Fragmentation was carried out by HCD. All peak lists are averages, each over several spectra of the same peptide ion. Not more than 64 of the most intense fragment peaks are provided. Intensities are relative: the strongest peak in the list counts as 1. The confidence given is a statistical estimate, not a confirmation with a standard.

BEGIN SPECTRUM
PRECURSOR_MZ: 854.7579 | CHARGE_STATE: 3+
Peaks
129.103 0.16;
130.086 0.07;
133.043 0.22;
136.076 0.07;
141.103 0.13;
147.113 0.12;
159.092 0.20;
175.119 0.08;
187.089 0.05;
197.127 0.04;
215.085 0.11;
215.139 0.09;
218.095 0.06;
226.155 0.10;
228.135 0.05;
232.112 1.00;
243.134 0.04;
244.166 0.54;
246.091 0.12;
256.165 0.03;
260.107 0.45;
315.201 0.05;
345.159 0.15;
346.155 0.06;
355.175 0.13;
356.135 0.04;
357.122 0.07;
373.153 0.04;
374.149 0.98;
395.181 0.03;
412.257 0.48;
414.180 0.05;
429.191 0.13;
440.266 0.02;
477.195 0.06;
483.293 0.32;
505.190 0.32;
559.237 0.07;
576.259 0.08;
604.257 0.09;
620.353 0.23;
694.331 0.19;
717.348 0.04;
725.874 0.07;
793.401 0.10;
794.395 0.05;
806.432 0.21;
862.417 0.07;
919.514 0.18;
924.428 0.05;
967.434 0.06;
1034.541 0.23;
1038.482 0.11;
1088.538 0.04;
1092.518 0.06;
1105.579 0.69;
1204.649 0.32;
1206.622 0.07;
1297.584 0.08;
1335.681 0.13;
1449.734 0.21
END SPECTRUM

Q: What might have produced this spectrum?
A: Q[Gln->pyro-Glu]SAAIDLRC[Carbamidomethyl]VNM[Oxidation]VADLWHAPAPK, near certain, 99%

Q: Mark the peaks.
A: 129.103 is y1-H2O; 130.086 is y1-NH3; 133.043 is imm(C(cam)); 147.113 is y1; 159.092 is imm(W); 226.155 is y2-H2O; 244.166 is y2; 256.165 is AAI internal; 315.201 is y3; 374.149 is C[Carbamidomethyl]VN internal; 395.181 is WHA internal; 412.257 is y4; 483.293 is y5; 620.353 is y6; 806.432 is y7; 919.514 is y8; 1034.541 is y9; 1105.579 is y10; 1204.649 is y11

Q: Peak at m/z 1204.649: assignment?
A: The m/z 1204.649 peak is y11, meaning the last 11 residues (VADLWHAPAPK), charge 1+.